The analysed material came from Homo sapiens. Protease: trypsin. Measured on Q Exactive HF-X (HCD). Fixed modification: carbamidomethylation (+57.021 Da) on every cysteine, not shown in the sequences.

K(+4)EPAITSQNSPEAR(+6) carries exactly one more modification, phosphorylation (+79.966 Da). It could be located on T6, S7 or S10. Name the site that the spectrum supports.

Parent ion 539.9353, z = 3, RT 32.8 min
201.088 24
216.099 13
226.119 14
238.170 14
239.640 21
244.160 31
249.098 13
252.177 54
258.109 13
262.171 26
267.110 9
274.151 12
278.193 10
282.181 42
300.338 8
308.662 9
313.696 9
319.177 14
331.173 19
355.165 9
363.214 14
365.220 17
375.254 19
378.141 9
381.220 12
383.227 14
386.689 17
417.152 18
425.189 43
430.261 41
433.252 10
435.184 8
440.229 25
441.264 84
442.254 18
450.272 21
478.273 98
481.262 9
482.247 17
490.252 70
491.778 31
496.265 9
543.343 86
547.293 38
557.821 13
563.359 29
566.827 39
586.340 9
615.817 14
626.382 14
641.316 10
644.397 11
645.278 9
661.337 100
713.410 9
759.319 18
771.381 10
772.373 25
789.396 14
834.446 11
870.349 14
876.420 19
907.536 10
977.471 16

The modification is on S10: K(+4)EPAITSQNS(ph)PEAR(+6). The ion evidence from y5 at 645.278 and y6 at 759.319 matches a modified S10 and not a modification on S7. The site that agrees with b6 at 644.397, y5 at 645.278 and y6 at 759.319 is S10 and not T6.

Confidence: 99%
What each peak is:
- y2, 252.177
- y3, 381.220
- y4, 478.273
- y4++, 239.640
- y5, 645.278
- y6, 759.319
- b2, 262.171
- b4, 430.261
- b5, 543.343
- b6, 644.397
- y5-H3PO4, 547.293
- y5-H3PO4++, 274.151
- y6-H3PO4, 661.337
- y6-H3PO4++, 331.173
- y7-H3PO4, 789.396
- y7-NH3, 870.349
- y7-H2O++, 435.184
- y9-H3PO4, 977.471
- b2-H2O, 244.160
- b6-H2O, 626.382
- b6-H2O++, 313.696
- b7-H2O, 713.410
- int EA, 201.088
- int SQ, 216.099
- int PAI, 282.181